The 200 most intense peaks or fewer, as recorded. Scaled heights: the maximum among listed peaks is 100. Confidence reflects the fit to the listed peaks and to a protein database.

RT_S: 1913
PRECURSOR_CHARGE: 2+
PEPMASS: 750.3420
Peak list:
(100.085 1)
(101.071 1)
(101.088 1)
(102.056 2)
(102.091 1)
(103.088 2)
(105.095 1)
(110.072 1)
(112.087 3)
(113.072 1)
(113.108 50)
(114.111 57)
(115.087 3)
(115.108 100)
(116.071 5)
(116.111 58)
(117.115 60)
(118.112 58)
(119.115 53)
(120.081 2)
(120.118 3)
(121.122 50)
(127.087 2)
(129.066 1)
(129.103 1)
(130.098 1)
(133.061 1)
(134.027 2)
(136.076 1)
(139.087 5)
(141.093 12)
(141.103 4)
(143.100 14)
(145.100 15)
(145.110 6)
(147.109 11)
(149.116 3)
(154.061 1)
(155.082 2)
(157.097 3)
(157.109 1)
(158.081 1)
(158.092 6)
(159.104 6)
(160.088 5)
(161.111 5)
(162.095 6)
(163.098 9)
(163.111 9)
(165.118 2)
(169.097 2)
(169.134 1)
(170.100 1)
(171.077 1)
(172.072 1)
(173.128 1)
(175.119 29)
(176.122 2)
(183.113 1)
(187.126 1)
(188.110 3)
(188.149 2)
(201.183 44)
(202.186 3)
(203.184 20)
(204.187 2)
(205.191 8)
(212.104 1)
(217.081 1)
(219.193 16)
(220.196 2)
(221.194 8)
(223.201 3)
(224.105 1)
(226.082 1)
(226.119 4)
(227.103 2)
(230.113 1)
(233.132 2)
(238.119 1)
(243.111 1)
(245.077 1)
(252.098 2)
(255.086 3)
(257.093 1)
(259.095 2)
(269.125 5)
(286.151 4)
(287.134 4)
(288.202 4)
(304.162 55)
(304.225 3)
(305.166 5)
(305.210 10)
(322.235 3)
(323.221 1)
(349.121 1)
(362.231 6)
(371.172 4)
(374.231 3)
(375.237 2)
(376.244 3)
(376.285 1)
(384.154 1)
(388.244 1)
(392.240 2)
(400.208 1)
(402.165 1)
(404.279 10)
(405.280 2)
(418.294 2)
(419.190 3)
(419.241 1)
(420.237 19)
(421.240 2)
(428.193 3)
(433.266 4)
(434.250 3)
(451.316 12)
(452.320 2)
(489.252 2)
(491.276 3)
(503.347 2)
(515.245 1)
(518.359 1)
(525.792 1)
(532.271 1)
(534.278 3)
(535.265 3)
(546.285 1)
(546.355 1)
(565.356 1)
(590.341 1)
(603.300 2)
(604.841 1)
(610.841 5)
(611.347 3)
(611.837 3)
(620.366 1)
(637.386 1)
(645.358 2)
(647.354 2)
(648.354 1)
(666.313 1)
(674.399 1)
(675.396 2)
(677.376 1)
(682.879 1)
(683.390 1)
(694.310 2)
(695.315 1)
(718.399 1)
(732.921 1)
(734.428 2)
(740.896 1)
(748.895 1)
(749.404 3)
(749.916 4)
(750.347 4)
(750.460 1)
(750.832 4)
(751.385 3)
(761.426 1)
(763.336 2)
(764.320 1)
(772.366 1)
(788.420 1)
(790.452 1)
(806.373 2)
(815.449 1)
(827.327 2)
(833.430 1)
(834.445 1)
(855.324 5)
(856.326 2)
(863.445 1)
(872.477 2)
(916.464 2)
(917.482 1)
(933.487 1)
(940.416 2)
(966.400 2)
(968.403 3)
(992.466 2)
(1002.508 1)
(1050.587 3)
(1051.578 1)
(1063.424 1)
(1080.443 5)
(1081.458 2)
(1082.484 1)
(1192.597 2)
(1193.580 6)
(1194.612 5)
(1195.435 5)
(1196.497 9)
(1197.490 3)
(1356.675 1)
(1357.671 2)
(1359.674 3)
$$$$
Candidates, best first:
* [iTRAQ8plex]-DN[Deamidated]C[Carbamidomethyl]C[Carbamidomethyl]ILDER (good, 90%)
Elemental formula: C52[13C]7H98N17[15N]O23S2
Precursor mass error: -0.3 ppm
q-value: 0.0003
Stretches of unproven order: none
Peak annotations:
115.108 → tag reporter
117.115 → tag reporter
118.112 → tag reporter
116.111 → tag reporter
114.111 → tag reporter
304.162 → y2
119.115 → tag reporter
121.122 → tag reporter
113.108 → tag reporter
175.119 → y1
420.237 → b1
305.210 → cleaved tag
158.092 → y1-17
305.166 → y2+i
855.324 → b4
1080.443 → y8
750.347 → parent(2+)
287.134 → y2-17
286.151 → y2-18
112.087 → imm(R-17)
968.403 → b5
535.265 → b2
120.118 → tag reporter
419.190 → y3
827.327 → a4
392.240 → a1
645.358 → y5
421.240 → b1+i
176.122 → y1+i
102.056 → imm(E)
940.416 → a5
856.326 → b4+i
157.109 → y1-18
1063.424 → y8-17
532.271 → y4
515.245 → y4-17
402.165 → y3-17

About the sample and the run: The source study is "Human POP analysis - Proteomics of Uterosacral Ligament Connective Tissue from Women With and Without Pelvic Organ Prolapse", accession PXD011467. The biological material was derived from Homo sapiens. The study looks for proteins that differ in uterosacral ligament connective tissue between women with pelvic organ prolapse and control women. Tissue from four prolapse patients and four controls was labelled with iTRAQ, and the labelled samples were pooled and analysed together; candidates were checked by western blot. Recorded for this sample: material: uterosacral ligament connective tissue. The proteins had been digested by trypsin. Tandem mass spectra were obtained on Q Exactive.